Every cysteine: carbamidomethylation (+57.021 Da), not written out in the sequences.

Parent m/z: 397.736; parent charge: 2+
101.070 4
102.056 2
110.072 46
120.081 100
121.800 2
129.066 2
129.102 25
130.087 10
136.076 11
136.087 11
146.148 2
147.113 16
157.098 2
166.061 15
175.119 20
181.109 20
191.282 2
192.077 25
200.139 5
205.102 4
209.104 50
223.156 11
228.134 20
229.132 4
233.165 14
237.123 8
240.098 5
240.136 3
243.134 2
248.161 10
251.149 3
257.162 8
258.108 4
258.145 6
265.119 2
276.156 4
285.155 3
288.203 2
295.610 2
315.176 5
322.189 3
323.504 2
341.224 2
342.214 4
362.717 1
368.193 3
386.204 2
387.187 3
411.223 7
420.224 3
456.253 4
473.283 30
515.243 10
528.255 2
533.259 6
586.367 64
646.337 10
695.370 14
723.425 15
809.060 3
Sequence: AHINLAR (confidence 0.95)
Modifications: none | Molecular formula: C34H59N13O9 | Monoisotopic mass: 793.4559 Da | Share of listed intensity explained: 38% | Backbone bonds with an ion: 4 of 6 | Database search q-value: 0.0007 | Protein: Peptidase, M24 (TPE_1651, S6A0D7) | Location: 428-434 | Neutral mass: 793.457 Da | Residues the ladder does not order: N4-A6
Assigned peaks:
101.070 4 ?
102.056 2 ?
110.072 46 Imm-H
120.081 100 ?
121.800 2 ?
129.066 2 ?
129.102 25 ?
130.087 10 ?
136.076 11 ?
136.087 11 ?
146.148 2 ?
147.113 16 ?
157.098 2 ?
166.061 15 ?
175.119 20 y(1)
181.109 20 a(2)
191.282 2 ?
192.077 25 ?
200.139 5 ?
205.102 4 ?
209.104 50 b(2)
223.156 11 ?
228.134 20 ?
229.132 4 y(2)-NH3
233.165 14 ?
237.123 8 ?
240.098 5 ?
240.136 3 ?
243.134 2 ?
248.161 10 ?
251.149 3 ?
257.162 8 ?
258.108 4 ?
258.145 6 ?
265.119 2 ?
276.156 4 ?
285.155 3 ?
288.203 2 ?
295.610 2 ?
315.176 5 ?
322.189 3 b(3)
323.504 2 ?
341.224 2 ?
342.214 4 y(3)-NH3
362.717 1 ?
368.193 3 ?
386.204 2 ?
387.187 3 ?
411.223 7 ?
420.224 3 ?
456.253 4 y(4)-NH3
473.283 30 y(4)
515.243 10 ?
528.255 2 ?
533.259 6 ?
586.367 64 y(5)
646.337 10 ?
695.370 14 ?
723.425 15 y(6)
809.060 3 ?

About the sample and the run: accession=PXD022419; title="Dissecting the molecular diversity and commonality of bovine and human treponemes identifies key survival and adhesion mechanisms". The sample: organism: Treponema pedis; material: cell pellet. Proteins were proteolysed with trypsin. Run on Q Exactive.